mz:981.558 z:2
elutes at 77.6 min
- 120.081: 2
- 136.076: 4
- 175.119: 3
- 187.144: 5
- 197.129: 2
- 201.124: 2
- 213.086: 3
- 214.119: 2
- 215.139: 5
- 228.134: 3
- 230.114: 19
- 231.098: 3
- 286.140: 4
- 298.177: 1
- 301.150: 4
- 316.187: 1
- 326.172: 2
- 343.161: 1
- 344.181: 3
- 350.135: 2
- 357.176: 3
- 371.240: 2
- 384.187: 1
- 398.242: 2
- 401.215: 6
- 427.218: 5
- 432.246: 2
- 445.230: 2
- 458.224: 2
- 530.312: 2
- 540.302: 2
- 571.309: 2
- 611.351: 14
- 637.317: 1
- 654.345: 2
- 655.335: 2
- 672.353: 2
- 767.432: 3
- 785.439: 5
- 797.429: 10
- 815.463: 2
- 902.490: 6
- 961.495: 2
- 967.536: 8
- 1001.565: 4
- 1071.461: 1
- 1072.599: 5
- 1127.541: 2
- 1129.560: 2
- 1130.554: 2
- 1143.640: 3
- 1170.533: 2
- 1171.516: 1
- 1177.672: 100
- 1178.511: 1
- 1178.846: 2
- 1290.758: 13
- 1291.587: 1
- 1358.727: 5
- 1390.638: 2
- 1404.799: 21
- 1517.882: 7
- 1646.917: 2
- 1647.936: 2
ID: TLTELNLPLGLWPLPER
Est. probability: 99%
Calculated mass: 1961.0986 Da; Order taken from the database: T1-L2, P8-L9, G10-L11, P13-L14, P15-E16
Ions assigned: [(175.12, "y1"), (401.22, "y3"), (611.35, "y5"), (797.43, "y6"), (967.54, "y8"), (1177.67, "y10"), (1290.76, "y11"), (1404.80, "y12"), (1517.88, "y13"), (1646.92, "y14"), (215.14, "b2"), (316.19, "b3"), (445.23, "b4"), (672.35, "b6"), (785.44, "b7"), (384.19, "y3-NH3"), (197.13, "b2-H2O"), (298.18, "b3-H2O"), (427.22, "b4-H2O"), (540.30, "b5-H2O"), (654.35, "b6-H2O"), (655.34, "b6-NH3"), (767.43, "b7-H2O"), (187.14, "a2"), (213.09, "internal TE-H2O"), (228.13, "internal LN"), (231.10, "internal TE"), (326.17, "internal LTE-H2O"), (344.18, "internal LTE"), (458.22, "internal TELN")]
Another precursor seems to contribute: ADVASNLTDDSVIVALGGTAAVSNAVVDAVK, charge 3, m/z 981.51; its peaks: b3 286.14, b4 357.18, y4 432.25, y8 815.46, y9 902.49, y10 1001.57, y11 1072.60, y12 1143.64, y15 1358.73

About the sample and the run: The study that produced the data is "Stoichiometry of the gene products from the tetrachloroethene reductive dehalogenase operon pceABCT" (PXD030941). The digest was prepared with trypsin. Run on Orbitrap Exploris 480.